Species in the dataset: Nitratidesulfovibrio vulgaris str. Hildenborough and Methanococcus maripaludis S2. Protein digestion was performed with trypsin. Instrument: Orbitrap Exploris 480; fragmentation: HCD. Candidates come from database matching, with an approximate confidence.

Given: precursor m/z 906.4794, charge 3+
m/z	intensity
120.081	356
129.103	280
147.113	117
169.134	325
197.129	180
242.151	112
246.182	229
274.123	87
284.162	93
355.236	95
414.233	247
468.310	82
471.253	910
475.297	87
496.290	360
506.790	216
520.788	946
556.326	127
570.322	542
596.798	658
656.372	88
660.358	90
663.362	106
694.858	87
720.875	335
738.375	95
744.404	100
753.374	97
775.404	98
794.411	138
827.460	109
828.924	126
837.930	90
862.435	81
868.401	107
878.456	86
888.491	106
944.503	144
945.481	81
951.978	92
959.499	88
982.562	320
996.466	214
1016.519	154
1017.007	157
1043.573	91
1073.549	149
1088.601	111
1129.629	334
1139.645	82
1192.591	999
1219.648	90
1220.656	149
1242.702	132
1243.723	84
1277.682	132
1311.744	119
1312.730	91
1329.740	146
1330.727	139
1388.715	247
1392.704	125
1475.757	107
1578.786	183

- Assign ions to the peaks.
  120.081 = immonium F, 246.182 = y2, 414.233 = b7++, 471.253 = b8++, 496.290 = b4, 520.788 = b9++, 570.322 = b10++, 663.362 = b11++, 720.875 = b12++, 794.411 = b13++, 827.460 = b7, 828.924 = b14-H2O++, 837.930 = b14++, 878.456 = b15-H2O++, 944.503 = y8, 951.978 = b16++, 1043.573 = y9, 1139.645 = b10, 1192.591 = b20-NH3++, 1277.682 = y11, 1392.704 = y12, 1578.786 = y13

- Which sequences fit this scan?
  REPLPPHNVVWDFSVEELQQAKV
Estimated probability: 99%
Probable co-eluting peptide: VAAILKGDVDFISPVPVQDYDQLSK/3 at m/z 906.49, with 147.113 = y1, 242.151 = b3, 355.236 = b4, 982.562 = b10, 996.466 = y8, 1129.629 = b11, 1329.740 = b13, 1388.715 = y12